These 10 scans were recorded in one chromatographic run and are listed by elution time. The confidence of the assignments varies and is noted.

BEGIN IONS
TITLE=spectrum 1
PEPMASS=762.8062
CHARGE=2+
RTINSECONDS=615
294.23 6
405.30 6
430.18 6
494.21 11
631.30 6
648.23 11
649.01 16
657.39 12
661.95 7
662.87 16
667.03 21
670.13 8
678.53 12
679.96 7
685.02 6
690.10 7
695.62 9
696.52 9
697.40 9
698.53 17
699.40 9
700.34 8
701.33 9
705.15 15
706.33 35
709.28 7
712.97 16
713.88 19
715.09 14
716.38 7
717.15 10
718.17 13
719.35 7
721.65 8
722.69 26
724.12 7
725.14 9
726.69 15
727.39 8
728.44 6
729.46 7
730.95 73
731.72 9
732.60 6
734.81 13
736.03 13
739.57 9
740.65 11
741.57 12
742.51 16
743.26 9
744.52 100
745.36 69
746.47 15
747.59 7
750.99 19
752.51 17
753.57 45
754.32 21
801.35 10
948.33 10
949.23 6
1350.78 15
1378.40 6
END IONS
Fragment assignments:
* 294.23 = y2
* 494.21 = y4
* 657.39 = y5
* 744.52 = y6
* 801.35 = y7
* 662.87 = y11^2+
* 430.18 = b4
* 724.12 = b6
* 1378.40 = b12
* 405.30 = y3-H2O
* 727.39 = y6-NH3
* 706.33 = y12^2+ or b6-H2O
* 753.57 = parent-H2O^2+
Candidate sequences:
  LSNDM(+31.99)MGSYAEM(+15.99)K: 45%
  LSNDMM(+31.99)GSYAEM(+15.99)K: 45%

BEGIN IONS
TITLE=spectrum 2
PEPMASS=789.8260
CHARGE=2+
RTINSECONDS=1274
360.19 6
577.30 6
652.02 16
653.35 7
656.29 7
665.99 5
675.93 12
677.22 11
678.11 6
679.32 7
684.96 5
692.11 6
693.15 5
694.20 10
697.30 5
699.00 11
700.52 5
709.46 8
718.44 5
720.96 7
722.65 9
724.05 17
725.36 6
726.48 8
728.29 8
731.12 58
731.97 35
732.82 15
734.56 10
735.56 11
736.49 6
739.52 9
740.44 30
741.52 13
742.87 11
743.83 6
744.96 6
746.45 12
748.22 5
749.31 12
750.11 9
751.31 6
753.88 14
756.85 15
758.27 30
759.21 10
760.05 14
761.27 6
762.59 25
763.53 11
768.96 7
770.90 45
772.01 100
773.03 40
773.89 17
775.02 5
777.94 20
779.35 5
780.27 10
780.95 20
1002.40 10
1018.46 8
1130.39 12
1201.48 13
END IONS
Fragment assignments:
* 653.35 = y5
* 740.44 = y6
* 1002.40 = y8
* 1130.39 = y9
* 1201.48 = y10
* 652.02 = y11^2+
* 577.30 = b5
* 692.11 = b6
* 360.19 = b3-H2O
* 780.95 = parent-H2O^2+
* 741.52 = y6 iso1
Candidate sequences:
  M(+31.99)LTAQDM(+15.99)SYDEAR: 35%

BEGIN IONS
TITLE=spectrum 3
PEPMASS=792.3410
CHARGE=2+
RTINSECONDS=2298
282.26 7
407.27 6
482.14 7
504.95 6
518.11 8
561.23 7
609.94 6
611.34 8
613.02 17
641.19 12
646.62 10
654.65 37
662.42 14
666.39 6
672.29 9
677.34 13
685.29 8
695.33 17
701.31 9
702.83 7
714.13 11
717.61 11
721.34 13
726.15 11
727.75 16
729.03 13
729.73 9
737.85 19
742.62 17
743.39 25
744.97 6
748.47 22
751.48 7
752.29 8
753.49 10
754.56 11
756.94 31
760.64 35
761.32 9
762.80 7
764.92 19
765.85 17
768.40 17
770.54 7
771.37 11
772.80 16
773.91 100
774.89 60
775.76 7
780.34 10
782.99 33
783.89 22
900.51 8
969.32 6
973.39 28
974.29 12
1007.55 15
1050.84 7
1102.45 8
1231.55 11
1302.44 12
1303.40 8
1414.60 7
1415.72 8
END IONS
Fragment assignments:
* 672.29 = y5
* 973.39 = y7
* 1102.45 = y8
* 1231.55 = y9
* 1302.44 = y10
* 1415.72 = y11
* 756.94 = y12^2+
* 282.26 = b3
* 482.14 = b5
* 611.34 = b6
* 782.99 = parent-H2O^2+
* 974.29 = y7 iso1
* 1303.40 = y10 iso1
Candidate sequences:
  APLAEEWDNM(+31.99)TM(+15.99)K: 85%

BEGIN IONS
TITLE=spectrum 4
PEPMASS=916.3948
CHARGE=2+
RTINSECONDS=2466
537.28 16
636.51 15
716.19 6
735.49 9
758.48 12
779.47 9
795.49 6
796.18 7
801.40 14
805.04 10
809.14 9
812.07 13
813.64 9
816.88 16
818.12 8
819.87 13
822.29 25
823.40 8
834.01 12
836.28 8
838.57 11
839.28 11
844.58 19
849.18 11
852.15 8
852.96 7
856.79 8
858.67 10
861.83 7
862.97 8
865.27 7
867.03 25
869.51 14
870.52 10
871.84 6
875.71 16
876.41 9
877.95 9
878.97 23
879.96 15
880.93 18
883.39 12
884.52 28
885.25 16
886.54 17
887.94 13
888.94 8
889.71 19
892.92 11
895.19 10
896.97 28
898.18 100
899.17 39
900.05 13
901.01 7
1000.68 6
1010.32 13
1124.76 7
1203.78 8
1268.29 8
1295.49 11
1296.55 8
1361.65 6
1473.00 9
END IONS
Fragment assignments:
* 537.28 = y5
* 636.51 = y6
* 822.29 = y7
* 880.93 = y15^2+
* 1010.32 = b9
* 1295.49 = b11
* 871.84 = y15-H2O^2+
* 823.40 = y7 iso1
* 1296.55 = b11 iso1
Candidate sequences:
  AEQEGGM(+31.99)QFWVSSESK: 35%

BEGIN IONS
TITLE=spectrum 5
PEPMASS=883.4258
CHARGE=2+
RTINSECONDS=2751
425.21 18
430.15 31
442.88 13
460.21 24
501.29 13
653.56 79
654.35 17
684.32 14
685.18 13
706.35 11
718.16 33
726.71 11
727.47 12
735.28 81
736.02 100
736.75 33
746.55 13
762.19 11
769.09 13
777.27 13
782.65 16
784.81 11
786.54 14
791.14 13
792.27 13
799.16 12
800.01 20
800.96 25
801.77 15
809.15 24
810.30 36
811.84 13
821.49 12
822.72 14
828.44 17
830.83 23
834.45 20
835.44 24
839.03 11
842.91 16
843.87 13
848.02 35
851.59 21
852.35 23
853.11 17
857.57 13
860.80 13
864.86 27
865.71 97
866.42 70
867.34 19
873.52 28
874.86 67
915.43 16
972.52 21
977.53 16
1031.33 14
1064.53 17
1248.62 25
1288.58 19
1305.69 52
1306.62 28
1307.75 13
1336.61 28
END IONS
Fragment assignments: no assignments
Candidate sequences: no peptide assigned

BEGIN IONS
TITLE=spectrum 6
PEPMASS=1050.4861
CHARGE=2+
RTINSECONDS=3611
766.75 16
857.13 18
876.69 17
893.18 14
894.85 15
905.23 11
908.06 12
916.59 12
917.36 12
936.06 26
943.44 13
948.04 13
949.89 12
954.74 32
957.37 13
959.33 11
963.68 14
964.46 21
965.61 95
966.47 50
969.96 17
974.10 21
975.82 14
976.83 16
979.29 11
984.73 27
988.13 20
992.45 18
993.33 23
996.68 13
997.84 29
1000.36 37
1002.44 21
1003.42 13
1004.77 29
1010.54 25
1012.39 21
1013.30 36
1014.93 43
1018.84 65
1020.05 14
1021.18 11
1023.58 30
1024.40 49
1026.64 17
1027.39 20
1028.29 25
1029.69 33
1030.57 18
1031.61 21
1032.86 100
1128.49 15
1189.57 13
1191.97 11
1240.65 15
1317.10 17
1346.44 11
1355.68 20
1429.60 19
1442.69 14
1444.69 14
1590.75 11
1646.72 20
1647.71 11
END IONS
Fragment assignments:
* 1240.65 = y11
* 1355.68 = y12
* 1442.69 = y13
* 1646.72 = y15
* 965.61 = y18^2+
* 1189.57 = b12-H2O
* 1647.71 = y15 iso1
Candidate sequences:
  VAPADGFSDLAM(+31.99)QVM(+15.99)TSPSK: 35%

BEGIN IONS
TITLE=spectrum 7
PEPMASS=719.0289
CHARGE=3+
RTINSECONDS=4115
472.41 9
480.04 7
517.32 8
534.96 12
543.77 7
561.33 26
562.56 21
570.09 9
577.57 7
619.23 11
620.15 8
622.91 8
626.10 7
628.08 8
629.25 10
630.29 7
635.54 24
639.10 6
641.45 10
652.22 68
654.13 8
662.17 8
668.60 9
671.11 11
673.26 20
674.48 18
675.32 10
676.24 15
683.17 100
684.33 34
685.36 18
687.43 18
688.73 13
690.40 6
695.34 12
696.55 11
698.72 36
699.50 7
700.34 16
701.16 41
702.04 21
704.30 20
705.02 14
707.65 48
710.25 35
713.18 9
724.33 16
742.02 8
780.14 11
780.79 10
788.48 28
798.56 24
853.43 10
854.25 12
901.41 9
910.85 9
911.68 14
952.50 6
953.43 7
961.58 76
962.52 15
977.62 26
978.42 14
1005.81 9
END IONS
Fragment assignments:
* 561.33 = y5
* 788.48 = y7
* 780.14 = y14^2+
* 534.96 = b9^2+
* 628.08 = b11^2+
* 853.43 = y15^2+ or b15-H2O^2+
* 901.41 = y8 or y16-H2O^2+
Candidate sequences:
  AYTNFDAERDALNIETAIK: 30%
  QADTTQYVPM(+31.99)LERKEVSK: 20%

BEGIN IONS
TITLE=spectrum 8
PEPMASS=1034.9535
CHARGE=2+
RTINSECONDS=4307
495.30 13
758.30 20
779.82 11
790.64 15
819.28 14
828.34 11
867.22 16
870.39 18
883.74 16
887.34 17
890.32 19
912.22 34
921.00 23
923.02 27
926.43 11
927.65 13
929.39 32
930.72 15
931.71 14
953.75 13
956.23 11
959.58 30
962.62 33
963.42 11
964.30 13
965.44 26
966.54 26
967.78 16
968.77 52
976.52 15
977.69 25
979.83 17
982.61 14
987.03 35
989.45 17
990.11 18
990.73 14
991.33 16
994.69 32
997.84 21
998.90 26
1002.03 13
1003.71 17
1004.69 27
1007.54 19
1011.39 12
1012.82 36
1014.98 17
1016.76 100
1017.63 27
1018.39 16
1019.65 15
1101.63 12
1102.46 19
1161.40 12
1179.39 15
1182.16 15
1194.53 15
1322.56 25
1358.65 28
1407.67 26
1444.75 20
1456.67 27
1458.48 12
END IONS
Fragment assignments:
* 890.32 = y8
* 758.30 = b7
* 887.34 = b8
* 1016.76 = b9
* 1179.39 = b10
* 1407.67 = b12
* 870.39 = b8-NH3
* 1017.63 = b9 iso1
Candidate sequences:
  VWTSGQVEEYDLDADDIN: 50%

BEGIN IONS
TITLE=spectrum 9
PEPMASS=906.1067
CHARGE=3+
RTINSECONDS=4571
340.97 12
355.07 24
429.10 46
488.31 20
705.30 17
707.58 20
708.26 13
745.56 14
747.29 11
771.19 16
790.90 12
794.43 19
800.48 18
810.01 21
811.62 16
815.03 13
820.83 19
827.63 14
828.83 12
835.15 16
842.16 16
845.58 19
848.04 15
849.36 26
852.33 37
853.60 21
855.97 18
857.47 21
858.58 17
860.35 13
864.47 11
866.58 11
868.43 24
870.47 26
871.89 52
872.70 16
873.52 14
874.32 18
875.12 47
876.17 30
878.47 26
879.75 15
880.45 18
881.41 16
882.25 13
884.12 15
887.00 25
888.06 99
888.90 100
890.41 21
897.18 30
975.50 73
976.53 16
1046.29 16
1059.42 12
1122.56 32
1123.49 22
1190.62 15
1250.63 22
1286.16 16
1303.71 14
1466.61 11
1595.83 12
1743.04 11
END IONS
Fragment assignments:
* 878.47 = y8
* 975.50 = y9
* 488.31 = y9^2+
* 1122.56 = y10
* 1250.63 = y11
* 707.58 = y12^2+
* 705.30 = b6
* 1190.62 = b11
* 1303.71 = b12
* 1466.61 = b13
* 871.89 = b15^2+
* 860.35 = y8-H2O
* 897.18 = y16-H2O^2+
* 976.53 = y9 iso1
* 1123.49 = y10 iso1
Candidate sequences:
  LM(+31.99)SELVSNGVQIYQFPTDDDTIAK: 35%

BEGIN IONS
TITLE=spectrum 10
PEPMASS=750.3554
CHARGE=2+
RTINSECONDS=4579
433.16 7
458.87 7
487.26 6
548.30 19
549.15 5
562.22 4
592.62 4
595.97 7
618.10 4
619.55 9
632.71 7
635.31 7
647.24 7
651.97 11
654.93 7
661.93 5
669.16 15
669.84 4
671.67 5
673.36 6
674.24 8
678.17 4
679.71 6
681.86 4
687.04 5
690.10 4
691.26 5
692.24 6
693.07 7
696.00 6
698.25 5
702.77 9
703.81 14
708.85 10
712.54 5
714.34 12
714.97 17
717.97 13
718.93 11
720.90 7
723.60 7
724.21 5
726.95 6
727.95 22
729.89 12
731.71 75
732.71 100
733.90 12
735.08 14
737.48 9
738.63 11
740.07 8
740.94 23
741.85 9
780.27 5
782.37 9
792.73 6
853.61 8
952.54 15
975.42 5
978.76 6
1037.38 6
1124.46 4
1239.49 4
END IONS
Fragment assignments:
* 548.30 = y6
* 635.31 = b6
* 782.37 = b7
* 853.61 = b8
* 952.54 = b9
* 549.15 = y6 iso1
Candidate sequences:
  TAFISDFAVTADGNA: 90%

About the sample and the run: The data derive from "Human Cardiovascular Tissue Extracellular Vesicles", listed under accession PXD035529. Conditions of this sample: organism: Homo sapiens; material: aortic valve tissue extracellular vesicles. enzyme=trypsin. Peptides were fragmented with CID and the spectra were recorded on Orbitrap Fusion Lumos. Fragment m/z values are accurate only to about 0.5.